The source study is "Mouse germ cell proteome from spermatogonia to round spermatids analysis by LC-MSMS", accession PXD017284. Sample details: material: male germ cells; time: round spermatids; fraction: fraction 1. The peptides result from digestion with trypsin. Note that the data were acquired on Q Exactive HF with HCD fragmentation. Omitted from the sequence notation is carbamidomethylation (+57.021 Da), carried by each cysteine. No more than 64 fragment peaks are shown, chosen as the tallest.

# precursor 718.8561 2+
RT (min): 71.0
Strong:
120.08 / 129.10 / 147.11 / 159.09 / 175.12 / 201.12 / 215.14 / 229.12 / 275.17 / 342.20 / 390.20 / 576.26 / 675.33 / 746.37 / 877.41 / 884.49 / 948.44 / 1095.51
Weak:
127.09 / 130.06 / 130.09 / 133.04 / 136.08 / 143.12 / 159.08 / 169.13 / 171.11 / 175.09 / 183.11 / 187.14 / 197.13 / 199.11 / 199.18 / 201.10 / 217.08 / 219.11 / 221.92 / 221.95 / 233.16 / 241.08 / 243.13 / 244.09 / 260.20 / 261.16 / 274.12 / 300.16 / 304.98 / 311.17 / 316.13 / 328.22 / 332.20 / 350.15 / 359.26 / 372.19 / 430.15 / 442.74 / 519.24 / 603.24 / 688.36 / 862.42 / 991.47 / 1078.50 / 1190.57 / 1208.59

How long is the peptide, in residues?
It has 14 residues.

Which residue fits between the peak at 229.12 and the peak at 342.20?
The spacing of 113.08 matches leucine or isoleucine (L/I), whose residue mass is 113.08.

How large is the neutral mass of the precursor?
The m/z less the proton mass (1.00728), all multiplied by 2, is 1435.698 Da.

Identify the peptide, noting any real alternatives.
VELFAMAVGEDGAK, probability 0.99

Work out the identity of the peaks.
229.12 [b2]; 201.12 [a2]; 576.26 [y6]; 948.44 [y10]; 877.41 [y9]; 120.08 [imm(F)]; 746.37 [y8]; 675.33 [y7]; 1095.51 [y11]; 390.20 [y4]; 342.20 [b3]; 147.11 [y1]; 129.10 [y1-H2O]; 275.17 [y3]; 215.14 [int EL-CO]; 233.16 [int LF-CO]; 332.20 [int LFA]; 1208.59 [y12]; 130.09 [y1-NH3]; 261.16 [int LF]; 243.13 [int EL]; 143.12 [int AV-CO]; 244.09 [int DGA]; 372.19 [y4-H2O]; 171.11 [int AV]; 274.12 [int AMA]; 219.11 [int FA]; 519.24 [y5]; 350.15 [int FAM]